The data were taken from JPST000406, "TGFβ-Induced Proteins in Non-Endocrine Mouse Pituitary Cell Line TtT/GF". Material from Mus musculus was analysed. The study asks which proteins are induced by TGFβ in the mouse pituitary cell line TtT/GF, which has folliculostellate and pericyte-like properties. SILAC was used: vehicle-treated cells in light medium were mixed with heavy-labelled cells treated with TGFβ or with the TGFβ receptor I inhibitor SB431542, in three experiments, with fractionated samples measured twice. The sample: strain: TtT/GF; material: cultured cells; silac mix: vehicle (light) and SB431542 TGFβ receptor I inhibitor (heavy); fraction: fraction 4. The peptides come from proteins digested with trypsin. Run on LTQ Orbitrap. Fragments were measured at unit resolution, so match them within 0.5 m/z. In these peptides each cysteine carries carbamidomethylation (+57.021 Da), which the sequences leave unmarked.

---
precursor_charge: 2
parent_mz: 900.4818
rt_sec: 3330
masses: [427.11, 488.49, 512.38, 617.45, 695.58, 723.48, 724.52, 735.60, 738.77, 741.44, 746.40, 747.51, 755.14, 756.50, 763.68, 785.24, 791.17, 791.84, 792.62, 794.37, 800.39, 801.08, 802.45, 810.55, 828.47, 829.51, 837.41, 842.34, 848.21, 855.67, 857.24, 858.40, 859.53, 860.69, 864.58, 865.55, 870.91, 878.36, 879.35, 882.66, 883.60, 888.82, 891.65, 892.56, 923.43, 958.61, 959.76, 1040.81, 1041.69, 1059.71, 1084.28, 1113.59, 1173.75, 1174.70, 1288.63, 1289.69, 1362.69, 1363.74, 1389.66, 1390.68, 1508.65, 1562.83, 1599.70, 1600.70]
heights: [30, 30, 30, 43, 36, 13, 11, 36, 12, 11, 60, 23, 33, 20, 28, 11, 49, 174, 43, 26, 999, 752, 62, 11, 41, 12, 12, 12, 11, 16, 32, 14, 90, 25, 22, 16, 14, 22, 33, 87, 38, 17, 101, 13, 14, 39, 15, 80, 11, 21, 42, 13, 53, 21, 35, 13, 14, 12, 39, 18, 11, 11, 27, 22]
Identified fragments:
488.49  y4
617.45  y5
746.40  y6
859.53  y7
958.61  y8
1059.71  y9
1173.75  y10
1288.63  y11
1389.66  y12
695.58  y12^2
1599.70  y14
800.39  y14^2
512.38  b5
791.84  y14-18^2 or y14-17^2
891.65  prec-18^2
747.51  y6 isotope
860.69  y7 isotope
959.76  y8 isotope
1174.70  y10 isotope
1289.69  y11 isotope
1390.68  y12 isotope
1600.70  y14 isotope
What it could be:
1) TVPLTDNTVIEEHLGR(+6.02), very high
Elemental formula: C71[13C]6H128N22O27 | Monoisotopic mass: 1798.9521 Da | Intensity explained: 52% | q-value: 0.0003 | Observed mass: 1798.949 Da | Order not shown by the fragments: T1-V2, P3-L4, H13-R16